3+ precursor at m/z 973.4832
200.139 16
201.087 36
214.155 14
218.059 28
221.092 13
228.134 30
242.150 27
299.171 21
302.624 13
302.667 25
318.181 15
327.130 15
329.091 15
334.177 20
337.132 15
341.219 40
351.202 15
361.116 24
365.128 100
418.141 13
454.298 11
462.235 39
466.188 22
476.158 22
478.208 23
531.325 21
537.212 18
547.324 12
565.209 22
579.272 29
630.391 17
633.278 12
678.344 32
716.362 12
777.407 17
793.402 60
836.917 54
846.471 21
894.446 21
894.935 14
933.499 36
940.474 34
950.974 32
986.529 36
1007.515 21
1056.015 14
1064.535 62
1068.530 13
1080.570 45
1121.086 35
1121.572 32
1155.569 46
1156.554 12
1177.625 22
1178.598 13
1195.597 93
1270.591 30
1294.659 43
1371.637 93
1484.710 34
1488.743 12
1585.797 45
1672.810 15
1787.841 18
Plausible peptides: {"AEC[Carbamidomethyl]GFLINLIDSPGHVDFSSEVTAALR": 0.99}
Elemental formula: C128H200N34O42S
Theoretical neutral mass: 2917.4280 Da
Precursor mass error: -0.1 ppm
Bonds covered: 20 of 26
Neutral mass: 2917.428 Da
Annotation: 200.139: internal IN-CO, 201.087: b2, 218.059: internal C[Carbamidomethyl]G, 228.134: internal IN, 318.181: internal GFL, 341.219: internal LIN, 361.116: b3, 365.128: internal C[Carbamidomethyl]GF, 418.141: b4, 531.325: y5, 537.212: a5, 565.209: b5, 630.391: y6, 716.362: y13(2+), 793.402: y15(2+), 836.917: y16(2+), 846.471: y8, 894.446: y17(2+), 933.499: y9, 950.974: y18(2+), 1007.515: y19(2+), 1056.015: y20-NH3(2+), 1064.535: y20(2+), 1080.570: y10, 1121.086: y21(2+), 1177.625: y22(2+), 1195.597: y11, 1294.659: y12, 1488.743: y14, 1585.797: y15, 1672.810: y16, 1787.841: y17
Apparently also in the isolation window: YGIQITDSQYVVLC[Carbamidomethyl]MR [z=2] - 221.092: b2, 334.177: b3, 462.235: b4, 466.188: y3, 579.272: y4, 678.344: y5, 777.407: y6, 940.474: y7, 1068.530: y8, 1155.569: y9, 1270.591: y10, 1371.637: y11

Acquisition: The sample was taken from Echinococcus multilocularis. Conditions of this sample: material: metacestode vesicle tissue; method: nanoLC C18, Q Exactive, data-dependent label-free. Protease used: trypsin. Fragmentation | HCD.